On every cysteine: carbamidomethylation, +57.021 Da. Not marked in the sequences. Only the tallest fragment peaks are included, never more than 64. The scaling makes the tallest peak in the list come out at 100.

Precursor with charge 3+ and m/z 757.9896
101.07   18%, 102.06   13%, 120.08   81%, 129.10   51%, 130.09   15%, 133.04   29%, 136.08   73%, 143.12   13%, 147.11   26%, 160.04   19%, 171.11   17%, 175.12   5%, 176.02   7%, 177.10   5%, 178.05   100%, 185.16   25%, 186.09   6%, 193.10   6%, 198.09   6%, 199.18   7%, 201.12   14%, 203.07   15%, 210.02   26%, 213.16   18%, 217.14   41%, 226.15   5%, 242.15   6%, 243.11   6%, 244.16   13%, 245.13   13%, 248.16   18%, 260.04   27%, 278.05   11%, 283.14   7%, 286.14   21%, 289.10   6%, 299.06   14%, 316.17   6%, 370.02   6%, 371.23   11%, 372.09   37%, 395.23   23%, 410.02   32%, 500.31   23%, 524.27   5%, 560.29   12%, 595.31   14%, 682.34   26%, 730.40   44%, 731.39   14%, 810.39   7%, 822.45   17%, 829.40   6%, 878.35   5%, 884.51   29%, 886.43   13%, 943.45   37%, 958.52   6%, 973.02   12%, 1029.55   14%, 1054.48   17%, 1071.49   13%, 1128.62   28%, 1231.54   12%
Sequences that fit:
  SDFGSAAGQGYCQGGFSAEFTK | almost certain, 99%
Monoisotopic mass: 2270.9539 Da
Bonds covered: 12 of 21
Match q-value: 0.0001
From protein: Integrin alpha-5 (Itga5, P11688)
Position in protein: 197-218
Species: Mus musculus
Measured neutral mass: 2270.947 Da
Residues the ladder does not order: S1-D2, F3-G10, C12-Q13
Assignments: 147.11 -> y1, 248.16 -> y2, 395.23 -> y3, 524.27 -> y4, 595.31 -> y5, 682.34 -> y6, 829.40 -> y7, 886.43 -> y8, 943.45 -> y9, 1231.54 -> y11, 203.07 -> b2, 878.35 -> b10, 129.10 -> y1-H2O, 130.09 -> y1-NH3, 1054.48 -> y10-NH3, 243.11 -> GQG internal, 101.07 -> immonium Q, 102.06 -> immonium E, 120.08 -> immonium F, 133.04 -> immonium C(cam), 136.08 -> immonium Y

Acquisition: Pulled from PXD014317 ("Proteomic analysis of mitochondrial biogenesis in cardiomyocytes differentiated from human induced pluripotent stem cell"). Species in the dataset: Homo sapiens and Mus musculus. Digestion of the proteins employed trypsin. Instrument of acquisition: Q Exactive.